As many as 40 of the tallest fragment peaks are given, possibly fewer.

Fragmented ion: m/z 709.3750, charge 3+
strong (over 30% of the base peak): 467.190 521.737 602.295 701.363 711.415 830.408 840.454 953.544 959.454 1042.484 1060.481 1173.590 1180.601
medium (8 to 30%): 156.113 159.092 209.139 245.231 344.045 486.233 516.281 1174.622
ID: RTGETGVEETILEGHLGVTK - good
Matched intensity: 69%; Backbone bonds with an ion: 8 of 19; Measured neutral mass: 2125.103 Da
Assigned peaks:
- b10-H2O²⁺, 521.737
- b6, 602.295
- b7, 701.363
- y7, 711.415
- b8, 830.408
- y8, 840.454
- y9, 953.544
- b9, 959.454
- b10-H2O, 1042.484
- b10, 1060.481
- b11, 1173.590

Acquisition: Taxonomy: Mus musculus. Proteolysis: trypsin. Instrument = Orbitrap Exploris 480; fragmentation = HCD.